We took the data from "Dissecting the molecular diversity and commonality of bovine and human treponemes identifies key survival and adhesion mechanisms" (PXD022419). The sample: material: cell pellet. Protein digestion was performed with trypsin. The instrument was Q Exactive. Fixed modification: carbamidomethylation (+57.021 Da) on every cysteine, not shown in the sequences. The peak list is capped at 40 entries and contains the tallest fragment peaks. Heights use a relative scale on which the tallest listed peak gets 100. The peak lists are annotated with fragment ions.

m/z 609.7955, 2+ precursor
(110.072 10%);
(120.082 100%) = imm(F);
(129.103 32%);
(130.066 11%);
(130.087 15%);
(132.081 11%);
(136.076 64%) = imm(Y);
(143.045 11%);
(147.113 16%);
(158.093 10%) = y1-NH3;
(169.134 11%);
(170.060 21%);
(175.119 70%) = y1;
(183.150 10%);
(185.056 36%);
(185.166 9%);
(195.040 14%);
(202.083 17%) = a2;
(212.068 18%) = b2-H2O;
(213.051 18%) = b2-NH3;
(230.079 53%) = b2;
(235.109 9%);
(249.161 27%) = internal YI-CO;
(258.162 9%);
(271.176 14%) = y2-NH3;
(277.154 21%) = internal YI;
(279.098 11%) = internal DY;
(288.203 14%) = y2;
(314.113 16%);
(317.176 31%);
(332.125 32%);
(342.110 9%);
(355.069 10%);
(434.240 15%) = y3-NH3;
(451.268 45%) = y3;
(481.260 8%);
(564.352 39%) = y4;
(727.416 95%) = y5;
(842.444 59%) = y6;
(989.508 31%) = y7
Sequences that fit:
1. DNFDYIYLR	0.99
Formula: C57H79N13O17
Explained intensity: 68%
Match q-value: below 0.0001
Precursor neutral mass: 1217.576 Da
Order not fixed by the main ion series: D1-N2